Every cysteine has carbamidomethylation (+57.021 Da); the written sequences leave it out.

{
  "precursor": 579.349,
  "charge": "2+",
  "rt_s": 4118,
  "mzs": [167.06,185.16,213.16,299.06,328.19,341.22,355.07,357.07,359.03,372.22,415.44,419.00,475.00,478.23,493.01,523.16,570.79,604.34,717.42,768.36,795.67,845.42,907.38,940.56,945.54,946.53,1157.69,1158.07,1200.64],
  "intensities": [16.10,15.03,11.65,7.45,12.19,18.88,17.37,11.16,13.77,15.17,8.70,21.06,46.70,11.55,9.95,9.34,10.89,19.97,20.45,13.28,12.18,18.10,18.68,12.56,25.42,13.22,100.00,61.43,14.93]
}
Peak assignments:
185.16,a2
213.16,b2
328.19,b3
604.34,y5
717.42,y6
940.56,b8
945.54,y8
1157.69,parent
First choice: IVDLLTERAK [firm, 99%]
Mods: none; Theoretical neutral mass: 1156.6816 Da; Cleavages seen: 5 of 9; Residues whose order the peaks leave open: I1-V2, T6-R8, A9-K10

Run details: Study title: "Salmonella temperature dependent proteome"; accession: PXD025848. Species sampled: Salmonella enterica subsp. enterica serovar Typhimurium str. 14028S. Experimental condition: strain: 14028s (NCTC 12023); genotype: wild type; material: whole cell lysate; treatment: growth temperature 20 °C; medium: LB medium. Protease used: trypsin. Spectra from Q Exactive.